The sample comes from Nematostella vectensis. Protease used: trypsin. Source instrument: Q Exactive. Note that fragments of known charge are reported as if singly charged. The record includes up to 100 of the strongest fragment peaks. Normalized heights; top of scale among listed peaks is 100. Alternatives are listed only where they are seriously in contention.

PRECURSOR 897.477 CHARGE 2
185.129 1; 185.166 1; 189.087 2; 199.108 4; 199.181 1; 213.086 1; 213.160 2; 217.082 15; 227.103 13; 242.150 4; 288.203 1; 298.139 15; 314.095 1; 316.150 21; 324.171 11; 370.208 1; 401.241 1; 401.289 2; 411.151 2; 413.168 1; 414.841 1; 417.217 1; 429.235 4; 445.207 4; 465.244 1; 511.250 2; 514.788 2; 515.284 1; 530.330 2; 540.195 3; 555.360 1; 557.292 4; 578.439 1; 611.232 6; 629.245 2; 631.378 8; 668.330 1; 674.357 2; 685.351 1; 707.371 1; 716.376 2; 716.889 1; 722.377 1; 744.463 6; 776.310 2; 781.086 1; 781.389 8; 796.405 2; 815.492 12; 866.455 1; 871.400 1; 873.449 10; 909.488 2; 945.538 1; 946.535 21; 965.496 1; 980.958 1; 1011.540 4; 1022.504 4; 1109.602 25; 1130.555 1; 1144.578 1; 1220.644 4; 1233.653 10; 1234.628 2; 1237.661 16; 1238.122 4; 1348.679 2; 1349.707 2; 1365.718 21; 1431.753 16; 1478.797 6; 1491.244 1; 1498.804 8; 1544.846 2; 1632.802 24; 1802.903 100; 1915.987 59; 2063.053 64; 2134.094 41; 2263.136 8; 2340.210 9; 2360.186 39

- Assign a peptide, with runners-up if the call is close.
  SEVLQQYMALTELLR
Confidence: very high, 99%

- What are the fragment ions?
  189.087,a2
217.082,b2
288.203,y2
298.139,b3-H2O
316.150,b3
370.208,internal-LQQ
401.241,a4
401.289,y3
417.217,internal-MALT
429.235,b4
530.330,y4
557.292,b5
631.378,y5
668.330,b6-NH3
674.357,y11-H2O(2+)
685.351,b6
744.463,y6
815.492,y7
946.535,y8
1109.602,y9
1220.644,y10-NH3
1237.661,y10
1365.718,y11
1478.797,y12